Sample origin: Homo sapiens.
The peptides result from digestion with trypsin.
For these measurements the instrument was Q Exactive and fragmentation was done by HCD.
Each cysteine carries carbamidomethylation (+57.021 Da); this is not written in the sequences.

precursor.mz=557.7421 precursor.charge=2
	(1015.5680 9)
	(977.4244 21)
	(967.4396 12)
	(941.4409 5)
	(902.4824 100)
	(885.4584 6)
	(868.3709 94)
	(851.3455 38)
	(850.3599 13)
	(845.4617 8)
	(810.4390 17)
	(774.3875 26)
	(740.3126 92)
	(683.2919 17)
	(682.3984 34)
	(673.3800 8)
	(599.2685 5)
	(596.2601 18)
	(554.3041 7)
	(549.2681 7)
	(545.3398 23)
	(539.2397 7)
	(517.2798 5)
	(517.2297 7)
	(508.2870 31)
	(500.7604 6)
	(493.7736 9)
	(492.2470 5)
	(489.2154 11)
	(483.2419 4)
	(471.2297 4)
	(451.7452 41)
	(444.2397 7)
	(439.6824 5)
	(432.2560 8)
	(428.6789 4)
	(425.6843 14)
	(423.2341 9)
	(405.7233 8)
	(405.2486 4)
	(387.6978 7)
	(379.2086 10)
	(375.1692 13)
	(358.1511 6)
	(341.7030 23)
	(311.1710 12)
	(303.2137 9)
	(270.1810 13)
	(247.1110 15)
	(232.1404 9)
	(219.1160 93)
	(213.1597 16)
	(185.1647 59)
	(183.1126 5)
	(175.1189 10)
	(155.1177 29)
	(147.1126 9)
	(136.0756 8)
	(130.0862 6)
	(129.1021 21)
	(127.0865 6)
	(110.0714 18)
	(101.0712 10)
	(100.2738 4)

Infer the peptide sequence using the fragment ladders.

In neutral form, the 2+ precursor at m/z 557.7421 has a mass of 1113.470 Da.

Reading from the C-terminal end, the y series starts at water plus a proton (19.018):
y1 175.1189: +156.1011 = R
y2 232.1404: +57.0215 = G
y3 379.2086: +147.0682 = F
y4 539.2397: +160.0311 = C(+57.02)
y5 596.2601: +57.0204 = G
y6 683.2919: +87.0318 = S
y7 740.3126: +57.0207 = G
y8 868.3709: +128.0583 = Q
y9 967.4396: +99.0687 = V
What is left from the last y ion to MH+: 147.04 = M(+15.99)

b series, N-terminal end first, starting from the mass of a proton (1.007):
b2 247.1110: +246.1037 = maybe M(+15.99) + V; order not shown
b3 375.1692: +128.0582 = Q

It matches M[Oxidation]VQGSGCFGR, which is 1113.470 Da by calculation.

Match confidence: near certain
Peak identities: 175.1189 = y1, 232.1404 = y2, 379.2086 = y3, 539.2397 = y4, 596.2601 = y5, 683.2919 = y6, 740.3126 = y7, 868.3709 = y8, 967.4396 = y9, 247.1110 = b2, 375.1692 = b3, 850.3599 = y8-H2O, 851.3455 = y8-NH3, 425.6843 = y8-H2O++, 183.1126 = b2-CH4SO, 311.1710 = b3-CH4SO, 219.1160 = a2, 101.0712 = immonium Q
Another precursor seems to contribute: VIGYHLERK (2+), giving 147.1126 = y1, 213.1597 = b2, 270.1810 = b3, 303.2137 = y2, 432.2560 = y3, 545.3398 = y4, 682.3984 = y5, 845.4617 = y6, 902.4824 = y7, 1015.5680 = y8